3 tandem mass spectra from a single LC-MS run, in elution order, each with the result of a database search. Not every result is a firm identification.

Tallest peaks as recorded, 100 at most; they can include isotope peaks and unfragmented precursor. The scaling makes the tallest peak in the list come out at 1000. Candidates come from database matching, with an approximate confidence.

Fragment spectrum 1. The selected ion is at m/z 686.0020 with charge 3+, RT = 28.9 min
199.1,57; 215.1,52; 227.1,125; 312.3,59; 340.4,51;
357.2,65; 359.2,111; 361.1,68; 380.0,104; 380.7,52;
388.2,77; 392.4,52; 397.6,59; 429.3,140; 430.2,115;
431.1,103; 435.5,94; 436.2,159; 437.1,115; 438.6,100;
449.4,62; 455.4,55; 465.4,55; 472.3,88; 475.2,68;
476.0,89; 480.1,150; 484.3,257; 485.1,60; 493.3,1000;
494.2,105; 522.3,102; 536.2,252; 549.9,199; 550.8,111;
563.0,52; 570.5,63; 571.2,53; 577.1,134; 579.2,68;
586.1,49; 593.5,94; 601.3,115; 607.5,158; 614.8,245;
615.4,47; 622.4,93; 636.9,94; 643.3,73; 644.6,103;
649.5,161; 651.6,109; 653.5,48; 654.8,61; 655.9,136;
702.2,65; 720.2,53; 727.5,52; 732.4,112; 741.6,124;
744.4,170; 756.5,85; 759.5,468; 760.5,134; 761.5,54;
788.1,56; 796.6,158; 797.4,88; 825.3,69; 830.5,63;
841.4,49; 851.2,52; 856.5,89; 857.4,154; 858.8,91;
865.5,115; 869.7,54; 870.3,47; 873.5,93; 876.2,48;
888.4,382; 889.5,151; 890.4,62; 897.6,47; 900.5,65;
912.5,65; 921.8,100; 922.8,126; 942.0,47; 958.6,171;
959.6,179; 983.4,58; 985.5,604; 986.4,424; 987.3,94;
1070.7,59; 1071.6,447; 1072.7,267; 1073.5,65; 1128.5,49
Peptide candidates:
  TLLHKYSDIPEGTEC(cam)HR, probability 99%
Annotated peaks: 312.3 is y2, 472.3 is y3, 601.3 is y4, 702.2 is y5, 759.5 is y6, 888.4 is y7, 985.5 is y8, 493.3 is y8++, 549.9 is y9++, 607.5 is y10++, 732.4 is y12++, 796.6 is y13++, 921.8 is y15++, 215.1 is b2, 465.4 is b4, 593.5 is b5, 756.5 is b6, 958.6 is b8, 1071.6 is b9, 536.2 is b9++, 649.5 is b11++, 760.5 is y6 M+1, 889.5 is y7 M+1, 986.4 is y8 M+1, 1072.7 is b9 M+1

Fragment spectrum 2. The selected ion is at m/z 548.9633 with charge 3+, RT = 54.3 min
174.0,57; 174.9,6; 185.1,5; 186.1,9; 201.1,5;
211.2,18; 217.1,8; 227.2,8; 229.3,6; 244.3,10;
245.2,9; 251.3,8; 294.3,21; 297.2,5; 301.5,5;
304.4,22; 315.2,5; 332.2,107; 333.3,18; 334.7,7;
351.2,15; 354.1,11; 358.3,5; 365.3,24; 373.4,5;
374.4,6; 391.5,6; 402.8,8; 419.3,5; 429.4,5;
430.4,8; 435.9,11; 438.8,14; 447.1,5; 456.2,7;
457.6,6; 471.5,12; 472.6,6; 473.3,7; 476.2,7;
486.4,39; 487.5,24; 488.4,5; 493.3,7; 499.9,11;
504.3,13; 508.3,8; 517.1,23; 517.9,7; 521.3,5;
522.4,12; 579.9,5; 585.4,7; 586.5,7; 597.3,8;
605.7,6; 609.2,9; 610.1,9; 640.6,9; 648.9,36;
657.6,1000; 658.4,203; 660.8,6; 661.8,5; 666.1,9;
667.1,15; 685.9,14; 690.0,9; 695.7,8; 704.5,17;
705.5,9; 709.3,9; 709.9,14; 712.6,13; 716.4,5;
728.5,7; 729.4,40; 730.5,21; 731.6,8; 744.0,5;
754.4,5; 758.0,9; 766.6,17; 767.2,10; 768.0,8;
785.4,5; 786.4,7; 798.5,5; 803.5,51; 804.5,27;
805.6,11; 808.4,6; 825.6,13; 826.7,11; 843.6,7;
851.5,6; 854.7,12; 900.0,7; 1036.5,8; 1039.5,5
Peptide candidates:
  RNESLTATDGLRGVR, probability 65%
Annotated peaks: 657.6 is y6, 648.9 is b12-H2O++, 658.4 is y6 M+1

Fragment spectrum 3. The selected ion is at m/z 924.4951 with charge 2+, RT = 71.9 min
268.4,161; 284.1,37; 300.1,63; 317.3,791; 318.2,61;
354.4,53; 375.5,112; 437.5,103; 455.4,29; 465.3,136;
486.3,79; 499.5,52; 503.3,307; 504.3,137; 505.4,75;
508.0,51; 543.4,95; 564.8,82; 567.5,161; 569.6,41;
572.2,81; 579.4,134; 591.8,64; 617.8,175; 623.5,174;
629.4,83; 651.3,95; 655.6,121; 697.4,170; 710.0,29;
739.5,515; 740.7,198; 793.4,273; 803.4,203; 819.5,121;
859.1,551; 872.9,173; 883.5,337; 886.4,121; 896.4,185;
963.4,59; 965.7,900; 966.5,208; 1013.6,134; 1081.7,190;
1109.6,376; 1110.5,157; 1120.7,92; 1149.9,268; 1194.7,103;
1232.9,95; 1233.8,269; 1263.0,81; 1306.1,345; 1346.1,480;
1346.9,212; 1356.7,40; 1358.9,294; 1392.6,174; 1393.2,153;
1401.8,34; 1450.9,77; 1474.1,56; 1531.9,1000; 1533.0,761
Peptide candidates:
  FARPAPVPEPGLLWPSN, probability 90%
Annotated peaks: 317.3 is y3, 503.3 is y4, 883.5 is y8, 1109.6 is y10, 543.4 is b5, 739.5 is b7, 965.7 is b9, 1531.9 is b14, 300.1 is y3-NH3, 486.3 is y4-NH3, 455.4 is b4-NH3, 623.5 is b6-NH3, 819.5 is b8-NH3, 504.3 is y4 M+1, 966.5 is b9 M+1, 1110.5 is y10 M+1, 1533.0 is b14 M+1

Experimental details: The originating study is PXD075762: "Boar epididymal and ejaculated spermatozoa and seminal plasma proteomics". The biological material was derived from Sus scrofa domesticus. The digestion used trypsin. Run on LTQ Orbitrap Velos, fragmented with CID. Fragment tolerance: 0.5 m/z.